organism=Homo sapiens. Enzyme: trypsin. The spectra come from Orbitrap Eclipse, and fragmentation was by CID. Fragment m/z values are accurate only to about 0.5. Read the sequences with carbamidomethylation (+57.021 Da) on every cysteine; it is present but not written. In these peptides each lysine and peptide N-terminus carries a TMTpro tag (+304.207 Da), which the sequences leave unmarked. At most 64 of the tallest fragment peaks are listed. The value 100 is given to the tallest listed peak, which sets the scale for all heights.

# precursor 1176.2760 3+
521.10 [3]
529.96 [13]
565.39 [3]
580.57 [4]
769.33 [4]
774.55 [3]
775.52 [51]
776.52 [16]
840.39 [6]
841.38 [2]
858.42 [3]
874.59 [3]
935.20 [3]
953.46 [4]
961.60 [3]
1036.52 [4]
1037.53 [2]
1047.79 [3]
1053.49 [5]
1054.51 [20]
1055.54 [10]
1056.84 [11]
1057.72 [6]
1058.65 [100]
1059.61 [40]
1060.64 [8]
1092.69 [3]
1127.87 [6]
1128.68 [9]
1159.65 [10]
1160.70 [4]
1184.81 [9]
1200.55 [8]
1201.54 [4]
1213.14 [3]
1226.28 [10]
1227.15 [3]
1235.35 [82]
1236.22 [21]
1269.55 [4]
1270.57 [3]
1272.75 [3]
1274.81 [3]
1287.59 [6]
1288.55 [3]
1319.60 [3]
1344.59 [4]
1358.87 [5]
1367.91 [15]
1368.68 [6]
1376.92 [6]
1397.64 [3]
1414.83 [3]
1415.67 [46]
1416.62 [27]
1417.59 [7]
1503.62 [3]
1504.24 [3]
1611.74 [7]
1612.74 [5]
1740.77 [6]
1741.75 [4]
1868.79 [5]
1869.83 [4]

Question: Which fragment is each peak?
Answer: y2 565.39, y4 775.52, y5 874.59, y6 961.60, y7 1058.65, y7^2 529.96, y8 1159.65, y9 1272.75, y18^2 1056.84, b6 1053.49, b7 1200.55, b8 1287.59, b9 1344.59, b10 1415.67, b12 1611.74, b13 1740.77, b15 1868.79, b20^2 1184.81, b21^2 1235.35, b8-H2O 1269.55, b10-H2O 1397.64, b21-H2O^2 1226.28, b24-H2O^2 1367.91, y4+i 776.52, y7+i 1059.61, y8+i 1160.70, b7+i 1201.54, b8-H2O+i 1270.57, b8+i 1288.55, b10+i 1416.62, b12+i 1612.74, b13+i 1741.75, b15+i 1869.83

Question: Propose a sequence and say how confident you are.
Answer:
* VEFDEEFSGAPVEGAGEEALTPSVPINK [high]